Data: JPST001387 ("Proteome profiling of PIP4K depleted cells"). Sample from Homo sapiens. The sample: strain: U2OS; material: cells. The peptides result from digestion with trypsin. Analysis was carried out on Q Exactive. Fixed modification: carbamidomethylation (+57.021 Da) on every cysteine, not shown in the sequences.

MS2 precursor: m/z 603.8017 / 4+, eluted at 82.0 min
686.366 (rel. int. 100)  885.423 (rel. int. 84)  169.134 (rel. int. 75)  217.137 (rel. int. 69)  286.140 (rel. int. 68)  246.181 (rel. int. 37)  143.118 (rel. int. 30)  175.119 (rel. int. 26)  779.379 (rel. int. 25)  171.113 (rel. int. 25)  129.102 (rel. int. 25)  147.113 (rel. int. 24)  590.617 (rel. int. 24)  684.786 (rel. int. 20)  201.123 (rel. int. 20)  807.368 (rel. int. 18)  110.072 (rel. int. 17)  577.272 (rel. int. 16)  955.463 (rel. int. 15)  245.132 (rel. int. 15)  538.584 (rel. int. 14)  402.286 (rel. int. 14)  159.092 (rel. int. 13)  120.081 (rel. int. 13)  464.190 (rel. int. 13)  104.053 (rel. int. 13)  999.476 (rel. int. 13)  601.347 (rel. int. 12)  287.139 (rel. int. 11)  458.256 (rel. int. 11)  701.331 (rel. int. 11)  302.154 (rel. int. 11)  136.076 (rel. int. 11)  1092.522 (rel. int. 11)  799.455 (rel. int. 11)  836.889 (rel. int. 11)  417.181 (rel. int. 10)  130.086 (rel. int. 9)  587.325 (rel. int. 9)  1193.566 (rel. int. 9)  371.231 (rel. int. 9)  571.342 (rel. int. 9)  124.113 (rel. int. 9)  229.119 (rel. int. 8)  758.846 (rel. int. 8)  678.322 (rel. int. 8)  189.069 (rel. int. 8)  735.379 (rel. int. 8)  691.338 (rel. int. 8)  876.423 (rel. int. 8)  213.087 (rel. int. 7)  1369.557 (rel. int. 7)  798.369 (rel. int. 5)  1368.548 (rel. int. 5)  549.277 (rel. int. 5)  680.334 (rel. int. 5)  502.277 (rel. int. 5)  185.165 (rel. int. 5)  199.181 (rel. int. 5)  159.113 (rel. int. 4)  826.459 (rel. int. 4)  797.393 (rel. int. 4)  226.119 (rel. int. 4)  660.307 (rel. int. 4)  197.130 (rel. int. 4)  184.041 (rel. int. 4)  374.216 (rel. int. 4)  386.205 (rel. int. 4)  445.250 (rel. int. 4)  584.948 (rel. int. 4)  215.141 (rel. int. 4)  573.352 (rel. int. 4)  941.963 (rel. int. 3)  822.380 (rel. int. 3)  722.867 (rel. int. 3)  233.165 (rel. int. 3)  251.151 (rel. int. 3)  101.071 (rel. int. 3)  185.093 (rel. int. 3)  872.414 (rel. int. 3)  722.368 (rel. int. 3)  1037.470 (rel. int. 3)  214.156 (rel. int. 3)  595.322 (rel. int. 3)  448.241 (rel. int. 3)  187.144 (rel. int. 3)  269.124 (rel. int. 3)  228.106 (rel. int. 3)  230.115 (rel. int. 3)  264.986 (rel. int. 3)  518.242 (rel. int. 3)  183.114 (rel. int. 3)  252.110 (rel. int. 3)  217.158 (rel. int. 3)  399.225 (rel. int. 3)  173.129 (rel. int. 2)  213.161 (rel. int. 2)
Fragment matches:
y1	175.12
y3	402.29
y6	735.38
y8	955.46
y9	1092.52
y10	1193.57
y12^2	722.37
y14^2	779.38
y15^2	836.89
y16^2	885.42
y16^3	590.62
y17^2	941.96
y18^2	999.48
b2	245.13
b3	302.15
y16-H2O^2	876.42
a2	217.14
GGH internal	252.11
GLD internal	286.14
GLDL internal	399.23
MGLD internal	417.18
PDGGH internal	464.19
PDGGHL internal	577.27
immonium M	104.05
immonium H	110.07
immonium Y	136.08
y12^2 13C	722.87
First choice: IMGLDLPDGGHLTHGYMSDVKR
Certainty: 99%
Modified residues: none
Molecular formula: C104H166N30O32S2
Precursor mass error: +2.1 ppm
Share of listed intensity explained: 41%
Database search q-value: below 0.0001
Protein: Serine hydroxymethyltransferase, mitochondrial (SHMT2, P34897)
Residues: 161-182
Precursor neutral mass: 2411.178 Da
Order taken from the database: I1-M2, H11-L12, G15-Y16, M17-D19, V20-K21